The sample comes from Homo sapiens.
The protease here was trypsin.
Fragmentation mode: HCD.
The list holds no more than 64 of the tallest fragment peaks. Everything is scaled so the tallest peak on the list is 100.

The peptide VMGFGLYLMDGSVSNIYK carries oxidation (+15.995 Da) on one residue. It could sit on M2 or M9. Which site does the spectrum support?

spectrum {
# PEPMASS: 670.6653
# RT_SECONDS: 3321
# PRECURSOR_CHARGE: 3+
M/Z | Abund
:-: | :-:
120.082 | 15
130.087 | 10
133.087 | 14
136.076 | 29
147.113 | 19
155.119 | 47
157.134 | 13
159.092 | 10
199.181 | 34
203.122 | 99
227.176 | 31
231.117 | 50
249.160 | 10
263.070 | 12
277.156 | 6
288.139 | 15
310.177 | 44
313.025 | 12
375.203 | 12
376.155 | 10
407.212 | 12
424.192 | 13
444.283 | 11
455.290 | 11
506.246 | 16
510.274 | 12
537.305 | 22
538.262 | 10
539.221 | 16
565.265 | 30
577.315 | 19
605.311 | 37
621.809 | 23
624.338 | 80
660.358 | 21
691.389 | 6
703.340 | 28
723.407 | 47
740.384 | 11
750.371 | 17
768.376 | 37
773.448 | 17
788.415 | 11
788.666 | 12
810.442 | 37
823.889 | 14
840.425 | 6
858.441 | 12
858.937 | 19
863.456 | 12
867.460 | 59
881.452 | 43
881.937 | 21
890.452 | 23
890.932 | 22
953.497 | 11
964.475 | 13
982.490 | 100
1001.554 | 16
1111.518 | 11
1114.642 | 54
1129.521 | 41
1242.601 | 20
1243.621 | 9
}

Agreement with b2 at 231.117, b7 at 768.376 and y10 at 1129.521 is found for M9 but not for M2. The modification is assigned to M9: VMGFGLYLM(+15.99)DGSVSNIYK.

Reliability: 0.99
Peak assignments: y9 at 982.490, a2 at 203.122, y5 at 624.338, y8 at 867.460, b2 at 231.117, y6 at 723.407, y2 at 310.177, y10 at 1129.521, b7 at 768.376, y7 at 810.442, b6 at 605.311, y10²⁺ at 565.265, imm. Y at 136.076, y12²⁺ at 703.340, y11²⁺ at 621.809, y4 at 537.305, y11 at 1242.601, y1 at 147.113, a6 at 577.315, b7-H2O at 750.371, int. YLM(+15.99)D at 539.221, b3 at 288.139, imm. F at 120.082, y9-H2O at 964.475, int. YLM(+15.99) at 424.192, b8-H2O at 863.456, int. GFGL at 375.203, int. M(+15.99)D at 263.070, a7 at 740.384, y10-H2O at 1111.518, int. LM(+15.99)D at 376.155, y1-NH3 at 130.087, int. LY-CO at 249.160, int. LY at 277.156